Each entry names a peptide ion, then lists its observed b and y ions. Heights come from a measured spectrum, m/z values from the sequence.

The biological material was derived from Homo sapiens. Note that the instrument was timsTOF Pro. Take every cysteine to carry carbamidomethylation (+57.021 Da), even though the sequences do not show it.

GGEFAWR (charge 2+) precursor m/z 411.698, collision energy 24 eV
-----
361.198=999 [y2]
432.235=212 [y3]
579.304=645 [y4]
708.346=769 [y5]
765.368=310 [y6]
-----

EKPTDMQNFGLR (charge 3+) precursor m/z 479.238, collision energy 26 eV
-----
258.145=581 [b2]
345.224=493 [y3]
355.198=226 [b3]
367.701=500 [y6++]
472.711=164 [b8++]
492.293=595 [y4]
571.272=260 [b5]
589.785=243 [y10++]
606.336=999 [y5]
653.832=236 [y11++]
702.313=335 [b6]
734.394=195 [y6]
830.371=171 [b7]
944.414=250 [b8]
980.462=96 [y8]
1081.510=181 [y9]
-----

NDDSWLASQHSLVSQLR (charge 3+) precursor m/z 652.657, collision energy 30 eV
-----
230.077=186 [b2]
345.104=251 [b3]
416.262=135 [y3]
432.136=301 [b4]
470.272=274 [y8++]
503.294=439 [y4]
534.301=221 [y9++]
577.747=369 [b10++]
577.817=351 [y10++]
602.362=264 [y5]
613.336=999 [y11++]
618.215=98 [b5]
669.878=434 [y12++]
677.805=186 [b12++]
715.446=188 [y6]
727.339=279 [b13++]
731.299=146 [b6]
762.918=412 [y13++]
802.337=153 [b7]
802.478=311 [y7]
806.434=269 [y14++]
863.947=409 [y15++]
921.461=178 [y16++]
939.537=156 [y8]
1067.596=246 [y9]
1154.628=138 [y10]
1225.665=80 [y11]
-----

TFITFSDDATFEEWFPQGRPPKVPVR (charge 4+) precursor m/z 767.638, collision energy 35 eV
-----
249.123=158 [b2]
362.207=106 [b3]
371.240=172 [y3]
463.255=102 [b4]
470.309=147 [y4]
474.809=163 [y8++]
503.319=210 [y9++]
567.349=137 [y10++]
598.404=97 [y5]
610.324=42 [b5]
615.875=999 [y11++]
689.409=222 [y12++]
695.456=128 [y6]
697.356=42 [b6]
782.449=347 [y13++]
792.509=243 [y7]
846.970=205 [y14++]
911.492=324 [y15++]
927.409=85 [b8]
985.026=175 [y16++]
998.447=144 [b9]
1035.550=250 [y17++]
1071.068=140 [y18++]
1099.494=40 [b10]
1128.582=134 [y19++]
1186.095=125 [y20++]
1229.611=198 [y21++]
1303.145=213 [y22++]
1504.648=68 [b13]
-----

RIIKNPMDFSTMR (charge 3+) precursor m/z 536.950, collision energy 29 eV
-----
270.192=331 [b2]
361.737=756 [b6++]
383.277=337 [b3]
427.257=756 [b7++]
484.771=762 [b8++]
492.717=712 [y8++]
494.239=793 [y4]
511.371=387 [b4]
558.305=450 [b9++]
625.414=793 [b5]
641.308=393 [y5]
756.334=999 [y6]
853.508=568 [b7]
887.375=131 [y7]
984.428=368 [y8]
1098.471=343 [y9]
-----

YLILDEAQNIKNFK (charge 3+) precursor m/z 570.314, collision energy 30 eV
-----
277.155=362 [b2]
294.181=281 [y2]
390.239=232 [b3]
408.224=429 [y3]
446.256=253 [y7++]
481.775=253 [y8++]
536.319=226 [y4]
546.296=211 [y9++]
603.809=347 [y10++]
618.350=172 [b5]
649.403=537 [y5]
660.351=999 [y11++]
708.380=344 [b12++]
716.893=365 [y12++]
763.446=335 [y6]
773.435=181 [y13++]
891.505=269 [y7]
962.542=103 [y8]
1060.531=163 [b9]
1091.584=214 [y9]
1206.611=193 [y10]
1319.695=66 [y11]
-----